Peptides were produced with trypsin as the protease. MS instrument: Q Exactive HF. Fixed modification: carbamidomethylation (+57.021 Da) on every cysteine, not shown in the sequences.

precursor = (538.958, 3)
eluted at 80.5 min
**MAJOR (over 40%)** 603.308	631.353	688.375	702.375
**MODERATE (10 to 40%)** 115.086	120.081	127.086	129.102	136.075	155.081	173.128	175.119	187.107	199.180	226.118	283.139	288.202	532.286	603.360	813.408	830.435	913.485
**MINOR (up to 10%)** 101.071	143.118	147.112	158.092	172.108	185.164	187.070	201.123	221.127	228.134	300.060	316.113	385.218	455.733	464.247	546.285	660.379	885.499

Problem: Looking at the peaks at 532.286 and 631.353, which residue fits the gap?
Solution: The gap amounts to 99.067; the matching residue is valine (V) at residue mass 99.068.

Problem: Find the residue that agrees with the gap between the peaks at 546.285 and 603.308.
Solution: Peak-to-peak difference 57.023; matches glycine (G), residue mass 57.021.

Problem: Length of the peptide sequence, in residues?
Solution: 14 residues long.

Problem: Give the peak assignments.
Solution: 175.119 y1 +R | 288.202 y2 +L | 546.285 y4 +EE | 603.308 y5 +G | 702.375 y6 +V | 830.435 y7 +Q | 464.247 y8^2+ +P | 385.218 b3 +RVE | 532.286 b4 +F | 631.353 b5 +V | 688.375 b6 +G | 913.485 b8 +PQ | 158.092 y1-NH3 | 813.408 y7-NH3 | 455.733 y8-NH3^2+ | 120.081 b2-NH3^2+ | 603.360 a5 | 660.379 a6 | 127.086 int(GP-CO) | 155.081 int(GP) | 187.070 int(GE) | 226.118 int(PQ) | 228.134 int(QV) | 283.139 int(GPQ) | 316.113 int(GEE) | 101.071 immonium Q

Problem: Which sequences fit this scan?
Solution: RVEFVGPQVGEELR, probability 0.99

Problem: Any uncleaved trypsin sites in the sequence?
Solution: 1, after R1.